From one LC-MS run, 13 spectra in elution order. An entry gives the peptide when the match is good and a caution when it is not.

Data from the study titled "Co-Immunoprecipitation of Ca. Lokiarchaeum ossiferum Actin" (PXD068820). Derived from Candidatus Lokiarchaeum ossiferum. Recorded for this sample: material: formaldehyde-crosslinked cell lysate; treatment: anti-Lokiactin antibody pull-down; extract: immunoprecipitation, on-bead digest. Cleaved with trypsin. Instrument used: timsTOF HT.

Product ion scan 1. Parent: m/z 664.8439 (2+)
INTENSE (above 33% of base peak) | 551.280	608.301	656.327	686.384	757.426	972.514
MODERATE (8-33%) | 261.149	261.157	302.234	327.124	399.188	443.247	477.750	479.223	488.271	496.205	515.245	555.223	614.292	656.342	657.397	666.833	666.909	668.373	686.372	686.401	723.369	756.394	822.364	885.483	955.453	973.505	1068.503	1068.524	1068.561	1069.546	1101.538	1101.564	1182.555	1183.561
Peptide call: none found

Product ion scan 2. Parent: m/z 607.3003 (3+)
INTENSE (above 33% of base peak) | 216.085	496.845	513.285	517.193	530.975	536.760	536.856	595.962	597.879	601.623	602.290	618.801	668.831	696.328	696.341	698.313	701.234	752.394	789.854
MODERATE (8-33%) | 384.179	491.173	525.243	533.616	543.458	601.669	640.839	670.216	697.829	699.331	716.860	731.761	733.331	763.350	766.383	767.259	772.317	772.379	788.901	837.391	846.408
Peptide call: unknown

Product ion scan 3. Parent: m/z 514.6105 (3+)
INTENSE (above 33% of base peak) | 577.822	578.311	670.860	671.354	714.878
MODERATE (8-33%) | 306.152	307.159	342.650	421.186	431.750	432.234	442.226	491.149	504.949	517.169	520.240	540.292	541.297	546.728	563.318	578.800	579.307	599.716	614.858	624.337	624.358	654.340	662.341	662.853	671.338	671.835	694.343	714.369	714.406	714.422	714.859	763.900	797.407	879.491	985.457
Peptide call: unknown

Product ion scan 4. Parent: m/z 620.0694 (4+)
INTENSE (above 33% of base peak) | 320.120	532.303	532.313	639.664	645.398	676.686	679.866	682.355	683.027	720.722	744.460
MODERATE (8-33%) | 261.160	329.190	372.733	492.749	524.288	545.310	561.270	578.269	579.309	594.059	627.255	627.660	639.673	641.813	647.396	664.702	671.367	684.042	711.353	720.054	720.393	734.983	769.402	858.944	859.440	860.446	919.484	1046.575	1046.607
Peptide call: N[Deamidated]GFIQSLKDDPSQSTNVLGEAKK
Posterior probability: 0.90
Ion assignments: 682.36: y19(3+) | 645.40: y6 | 679.87: y13(2+) | 720.72: y20(3+) iso2 | 320.12: b3 | 744.46: y7 | 532.31: y5 | 720.39: y20(3+) iso1 | 561.27: b5 | 671.37: y13-NH3(2+) | 720.05: y20(3+) | 859.44: y16(2+) iso1 | 639.67: y18(3+) | 261.16: internal-FI | 1046.58: y10 | 372.73: y7(2+) | 579.31: y11-NH3(2+) | 858.94: y16(2+)

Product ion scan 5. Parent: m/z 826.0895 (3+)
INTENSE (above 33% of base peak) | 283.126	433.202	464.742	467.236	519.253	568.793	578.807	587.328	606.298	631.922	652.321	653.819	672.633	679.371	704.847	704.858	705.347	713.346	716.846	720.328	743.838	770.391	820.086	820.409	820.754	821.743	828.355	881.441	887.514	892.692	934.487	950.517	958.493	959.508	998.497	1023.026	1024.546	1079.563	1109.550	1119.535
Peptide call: not identified

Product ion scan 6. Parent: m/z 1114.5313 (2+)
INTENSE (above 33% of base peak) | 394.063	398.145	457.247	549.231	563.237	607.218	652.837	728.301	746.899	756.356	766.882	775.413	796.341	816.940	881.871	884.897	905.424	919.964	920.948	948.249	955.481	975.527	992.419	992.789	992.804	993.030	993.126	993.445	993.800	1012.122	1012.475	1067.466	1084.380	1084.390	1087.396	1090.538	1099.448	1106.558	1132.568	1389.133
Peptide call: not identified

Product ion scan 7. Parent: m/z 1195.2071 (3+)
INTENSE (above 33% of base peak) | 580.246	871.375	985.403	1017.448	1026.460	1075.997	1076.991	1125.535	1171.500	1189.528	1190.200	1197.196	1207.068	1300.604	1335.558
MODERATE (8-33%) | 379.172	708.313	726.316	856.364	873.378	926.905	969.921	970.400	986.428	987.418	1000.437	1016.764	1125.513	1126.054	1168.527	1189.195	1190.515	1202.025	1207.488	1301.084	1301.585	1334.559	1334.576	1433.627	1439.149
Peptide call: MYFLTAHHCGMGTASTAASIVVYWNYQNSTCR
Posterior probability: 0.90
Ion assignments: 1125.54: b22(2+) | 1207.07: b23(2+) | 985.40: y8 | 1189.53: p-NH3(3+) | 1076.00: b21(2+) | 871.38: y7 | 580.25: y5 | 1171.50: y9 | 1017.45: b20-H2O(2+) | 1026.46: b20(2+) | 379.17: y3 | 708.31: y6 | 1189.20: p-H2O(3+) | 1433.63: y11 | 1334.56: y10 | 969.92: b19(2+)

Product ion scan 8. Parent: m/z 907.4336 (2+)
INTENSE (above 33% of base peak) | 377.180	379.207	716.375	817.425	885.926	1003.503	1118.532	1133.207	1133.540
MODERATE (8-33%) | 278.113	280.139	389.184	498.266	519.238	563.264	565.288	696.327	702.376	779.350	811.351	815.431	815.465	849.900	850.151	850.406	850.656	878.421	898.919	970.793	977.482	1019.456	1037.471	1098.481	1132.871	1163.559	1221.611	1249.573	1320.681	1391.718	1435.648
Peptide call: [Carbamyl]-HVVWMDWTPAC[Carbamidomethyl]QLK
Posterior probability: 0.80
Ion assignments: 716.38: y6 | 1118.53: y9 | 379.21: b3 | 817.43: y7 | 1003.50: y8 | 280.14: b2 | 565.29: b4 | 1249.57: y10 | 898.92: p-NH3(2+) | 811.35: b6 | 1098.48: b8 | 1435.65: y11 | 696.33: b5

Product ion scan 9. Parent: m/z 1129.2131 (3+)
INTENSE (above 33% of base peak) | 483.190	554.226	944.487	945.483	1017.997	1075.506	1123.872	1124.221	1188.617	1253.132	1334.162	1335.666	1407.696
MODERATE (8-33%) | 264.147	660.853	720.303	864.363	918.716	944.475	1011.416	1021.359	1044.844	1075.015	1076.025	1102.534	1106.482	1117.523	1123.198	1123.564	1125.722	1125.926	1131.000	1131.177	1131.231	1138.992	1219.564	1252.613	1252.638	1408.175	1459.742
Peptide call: EQQN[Deamidated]AFYEILNM[Oxidation]PNLNEEQRN[Deamidated]GFIQSLK
Posterior probability: 0.25
Runners-up: EQ[Deamidated]QNAFYEILNM[Oxidation]PNLNEEQRN[Deamidated]GFIQSLK [0.20]; EQQ[Deamidated]NAFYEILNM[Oxidation]PNLNEEQRN[Deamidated]GFIQSLK [0.15]
Ion assignments for the first candidate: 1253.13: y21(2+) iso1 | 944.49: y16(2+) | 1334.16: y22(2+) | 1018.00: y17(2+) | 1407.70: y23(2+) | 554.23: b5-H2O | 483.19: b4-H2O | 1252.64: y21(2+) | 1123.20: p-H2O(3+) | 1106.48: b9-H2O | 660.85: y11(2+) | 1011.42: b8 | 1075.02: y18(2+) | 1219.56: b10-H2O | 864.36: b7-H2O

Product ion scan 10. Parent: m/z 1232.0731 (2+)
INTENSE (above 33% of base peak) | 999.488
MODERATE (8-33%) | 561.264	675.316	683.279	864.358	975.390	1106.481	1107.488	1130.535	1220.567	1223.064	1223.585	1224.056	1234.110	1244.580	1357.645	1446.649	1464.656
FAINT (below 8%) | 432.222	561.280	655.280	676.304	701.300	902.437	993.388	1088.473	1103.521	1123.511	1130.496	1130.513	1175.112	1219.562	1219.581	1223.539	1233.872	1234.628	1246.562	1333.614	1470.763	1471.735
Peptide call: EQQN[Ammonia-loss]AFYEILNMPNLNEEQR
Posterior probability: 0.45
Runners-up: EQQ[Ammonia-loss]NAFYEILNMPNLNEEQR [0.20]; EQ[Ammonia-loss]QNAFYEILNMPNLNEEQR [0.05]
Ion assignments for the first candidate: 999.49: y8 | 1464.66: b12 | 864.36: b7 | 1244.58: y10 | 1130.54: y9 | 683.28: b6-H2O | 561.26: y4 | 1223.06: p-H2O(2+) | 1446.65: b12-H2O | 1357.65: y11 | 1107.49: b9 iso1 | 975.39: b8-H2O | 1106.48: b9 | 675.32: y5 | 701.30: b6 | 432.22: y3 | 1219.56: b10 | 1088.47: b9-H2O | 1333.61: b11 | 1103.52: y18(2+) | 993.39: b8 | 902.44: y7 | 1223.54: p-NH3(2+) | 1470.76: y12

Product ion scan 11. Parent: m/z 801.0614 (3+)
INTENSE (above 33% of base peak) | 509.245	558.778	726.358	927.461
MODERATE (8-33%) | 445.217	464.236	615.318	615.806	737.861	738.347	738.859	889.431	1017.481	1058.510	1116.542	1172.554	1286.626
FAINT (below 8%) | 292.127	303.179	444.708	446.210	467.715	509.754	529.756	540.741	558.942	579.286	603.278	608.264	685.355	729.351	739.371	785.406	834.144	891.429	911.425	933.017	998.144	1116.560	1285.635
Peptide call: M[Oxidation]VQEILN[Deamidated]VNNLVGC[Carbamidomethyl]YKGTFGK
Posterior probability: 0.20
Runners-up: M[Oxidation]VQ[Deamidated]EILNVNNLVGC[Carbamidomethyl]YKGTFGK [0.10]; M[Oxidation]VQEILNVN[Deamidated]NLVGC[Carbamidomethyl]YKGTFGK [0.05]
Ion assignments for the first candidate: 558.78: y10(2+) | 509.25: y9(2+) | 615.32: y11(2+) | 1017.48: y9 | 1172.55: b10 | 1116.54: y10 | 1058.51: b9 | 1285.64: b11 | 729.35: y13(2+)

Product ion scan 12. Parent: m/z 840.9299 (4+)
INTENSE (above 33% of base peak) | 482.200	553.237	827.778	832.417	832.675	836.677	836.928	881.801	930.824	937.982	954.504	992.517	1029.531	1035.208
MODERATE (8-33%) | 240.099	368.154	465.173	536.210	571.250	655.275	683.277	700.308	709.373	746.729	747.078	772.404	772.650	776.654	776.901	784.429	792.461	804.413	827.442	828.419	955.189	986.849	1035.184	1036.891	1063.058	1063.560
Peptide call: EQQNAFYEILHLPNLTEEQRN[Deamidated]GFIQSLK
Posterior probability: 0.65
Runners-up: EQQNAFYEILHLPN[Deamidated]LTEEQRNGFIQSLK [0.10]; EQQNAFYEILHLPNLTEEQ[Deamidated]RNGFIQSLK [0.05]
Ion assignments for the first candidate: 553.24: b5-H2O | 930.82: y23(3+) | 992.52: y25(3+) | 1035.21: y26(3+) | 881.80: y22(3+) | 937.98: y16(2+) | 954.50: y24(3+) | 836.68: p-NH3(4+) | 827.78: y21(3+) iso1 | 836.93: p-NH3(4+) iso1 | 482.20: b4-H2O | 368.15: b3-H2O | 1063.56: y18(2+) iso1 | 1063.06: y18(2+) | 776.65: y26(4+) | 827.44: y21(3+) | 776.90: y26(4+) iso1 | 240.10: b2-H2O | 792.46: y7 | 784.43: y20(3+) | 571.25: b5 | 746.73: y19(3+) | 700.31: b6-H2O

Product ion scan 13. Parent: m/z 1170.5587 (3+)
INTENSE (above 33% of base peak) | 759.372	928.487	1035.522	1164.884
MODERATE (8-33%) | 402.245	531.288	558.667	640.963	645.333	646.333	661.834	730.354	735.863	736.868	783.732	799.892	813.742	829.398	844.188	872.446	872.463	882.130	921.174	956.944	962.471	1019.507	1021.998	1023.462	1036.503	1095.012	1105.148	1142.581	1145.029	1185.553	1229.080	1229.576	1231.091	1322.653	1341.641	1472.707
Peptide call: TPEVTCVVVDVSQDDPEVQFTWYINNEQVR
Posterior probability: 0.90
Ion assignments: 759.37: y6 | 928.49: b9 | 1035.52: y8 | 1164.88: p-NH3(3+) | 531.29: y4 | 1142.58: b11 | 402.25: y3 | 661.83: y10(2+) | 872.46: y7 | 1322.65: y10 | 730.35: b7 | 1472.71: b14 | 645.33: y5 | 1019.51: y16(2+) | 829.40: b8